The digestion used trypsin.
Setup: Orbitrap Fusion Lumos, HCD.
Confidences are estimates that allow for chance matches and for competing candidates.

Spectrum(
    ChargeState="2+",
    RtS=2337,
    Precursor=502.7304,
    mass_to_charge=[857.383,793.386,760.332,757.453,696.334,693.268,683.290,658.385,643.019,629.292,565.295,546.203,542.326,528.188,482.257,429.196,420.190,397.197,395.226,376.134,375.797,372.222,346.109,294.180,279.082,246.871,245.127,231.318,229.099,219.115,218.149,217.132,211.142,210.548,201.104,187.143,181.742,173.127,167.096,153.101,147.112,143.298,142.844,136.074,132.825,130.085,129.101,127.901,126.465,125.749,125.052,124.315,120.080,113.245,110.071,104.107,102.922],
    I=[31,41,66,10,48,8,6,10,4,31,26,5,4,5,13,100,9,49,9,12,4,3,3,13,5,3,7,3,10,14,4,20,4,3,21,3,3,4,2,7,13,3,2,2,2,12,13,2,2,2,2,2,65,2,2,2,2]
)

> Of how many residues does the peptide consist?
8 residues.

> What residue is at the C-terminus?
K, lysine.

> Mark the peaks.
147.11 y1
294.18 y2
395.23 y3
482.26 y4
629.29 y5
760.33 y6
857.38 y7
429.20 y7^2
245.13 b2
129.10 y1-H2O
130.09 y1-NH3
565.30 y5-CH4SO
696.33 y6-CH4SO
793.39 y7-CH4SO
397.20 y7-CH4SO^2
420.19 y7-H2O^2
693.27 b6-H2O
217.13 a2
201.10 int PM-CO
229.10 int PM
279.08 int MM[Oxidation]
376.13 int PMM[Oxidation]
120.08 Imm-F

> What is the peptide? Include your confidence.
1. FPMM[Oxidation]STFK (98%)

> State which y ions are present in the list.
y1, y2, y3, y4, y5, y6 and y7.

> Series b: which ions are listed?
b2.

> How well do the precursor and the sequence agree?
The calculated m/z comes out at 502.7326, for an error of -4.4 ppm.